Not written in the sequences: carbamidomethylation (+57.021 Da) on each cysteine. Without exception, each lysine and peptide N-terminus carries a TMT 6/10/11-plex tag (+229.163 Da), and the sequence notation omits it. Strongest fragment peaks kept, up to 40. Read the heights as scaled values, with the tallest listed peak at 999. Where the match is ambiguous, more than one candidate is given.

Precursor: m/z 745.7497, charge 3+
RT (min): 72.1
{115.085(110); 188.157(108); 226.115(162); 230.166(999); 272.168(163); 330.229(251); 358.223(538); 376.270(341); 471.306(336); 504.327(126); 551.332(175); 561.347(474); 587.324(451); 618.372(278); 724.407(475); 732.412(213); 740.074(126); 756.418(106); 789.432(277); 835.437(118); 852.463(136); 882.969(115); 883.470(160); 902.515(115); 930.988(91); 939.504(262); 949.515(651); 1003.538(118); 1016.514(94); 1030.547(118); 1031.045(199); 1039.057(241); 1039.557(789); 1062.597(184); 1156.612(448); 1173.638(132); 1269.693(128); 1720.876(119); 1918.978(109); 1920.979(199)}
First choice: QLFNGLRDLPQYGQK
Chance of being right: 0.99
Modifications: only the fixed ones
Elemental formula: C96[13C]8H165N25[15N]2O27
Calculated monoisotopic mass: 2234.2577 Da
Precursor error: -13.6 ppm
Intensity explained: 75%
Bond coverage: 13 of 14
Source protein: Protein SCAI (Scai, Q8C8N2)
Organism: Mus musculus
Neutral mass: 2234.227 Da
Residues whose order the peaks leave open: R7-D8
Fragment ions: 230.166 is tag ion, 949.515 is y6, 358.223 is b1, 724.407 is y4, 561.347 is y3, 587.324 is b8²⁺, 1156.612 is b8-NH3, 376.270 is y1, 471.306 is b2, 618.372 is b3, 789.432 is b5, 939.504 is y14²⁺, 330.229 is a1, 732.412 is b4, 1062.597 is y7, 226.115 is int. PQ, 883.470 is y13²⁺ iso1, 852.463 is y5, 1173.638 is b8, 1269.693 is b9-NH3, 504.327 is y2, 740.074 is parent-NH3³⁺, 835.437 is y5-NH3, 882.969 is y13²⁺, 902.515 is b6, 756.418 is b11²⁺, 930.988 is y14-NH3²⁺

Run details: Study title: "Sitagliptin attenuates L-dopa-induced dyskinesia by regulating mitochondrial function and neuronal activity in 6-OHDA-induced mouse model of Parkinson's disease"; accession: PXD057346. Source organism: Mus musculus. Recorded for this sample: run type: fraction series; material: striatum; mixed conditions: vehicle + L-dopa and sitagliptin + L-dopa; fraction: fraction 01. Digestion enzyme: trypsin. Run on Orbitrap Exploris 240, fragmented with HCD.